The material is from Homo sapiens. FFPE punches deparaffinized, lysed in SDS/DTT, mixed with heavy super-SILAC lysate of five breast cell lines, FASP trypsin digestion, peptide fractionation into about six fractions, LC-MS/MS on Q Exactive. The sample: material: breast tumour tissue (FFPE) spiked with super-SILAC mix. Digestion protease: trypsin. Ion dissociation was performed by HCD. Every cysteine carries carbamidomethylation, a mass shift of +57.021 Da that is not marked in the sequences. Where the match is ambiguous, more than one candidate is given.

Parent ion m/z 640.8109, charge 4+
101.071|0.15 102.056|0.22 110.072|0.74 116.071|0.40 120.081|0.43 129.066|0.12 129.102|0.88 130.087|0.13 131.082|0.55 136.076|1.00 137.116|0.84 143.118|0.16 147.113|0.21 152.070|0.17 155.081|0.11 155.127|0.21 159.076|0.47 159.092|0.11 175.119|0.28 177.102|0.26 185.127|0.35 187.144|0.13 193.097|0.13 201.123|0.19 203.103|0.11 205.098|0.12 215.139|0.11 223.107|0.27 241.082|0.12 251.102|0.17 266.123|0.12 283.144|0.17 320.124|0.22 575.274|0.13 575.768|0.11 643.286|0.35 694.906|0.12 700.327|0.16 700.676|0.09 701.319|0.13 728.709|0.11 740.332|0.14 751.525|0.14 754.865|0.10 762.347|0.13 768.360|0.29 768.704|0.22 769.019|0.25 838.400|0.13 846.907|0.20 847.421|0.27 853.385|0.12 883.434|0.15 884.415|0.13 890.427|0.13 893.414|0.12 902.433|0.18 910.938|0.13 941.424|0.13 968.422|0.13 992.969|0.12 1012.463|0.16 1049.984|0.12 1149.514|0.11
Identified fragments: 101.071: Q immonium, 102.056: E immonium, 110.072: H immonium, 120.081: F immonium, 129.102: y1-H2O, 130.087: y1-NH3, 131.082: a2, 136.076: Y immonium, 147.113: y1, 159.076: b2, 320.124: int(GFD), 575.274: y9^2, 700.327: y17^3, 740.332: b7, 768.360: y19^3, 838.400: y14-NH3^2, 846.907: y14^2, 883.434: y7, 902.433: y15-NH3^2, 910.938: y15^2, 1012.463: y8, 1049.984: y17^2, 1149.514: y9
Assignment: SAVGFDYQGKTEKHESQRDYSK 0.90
Molecular formula: C110H166N32O39
Calculated mass: 2559.1990 Da
Bonds covered: 9 of 21
From protein: Src substrate cortactin (CTTN, Q14247)
Position in protein: 172-193
Taxon: Homo sapiens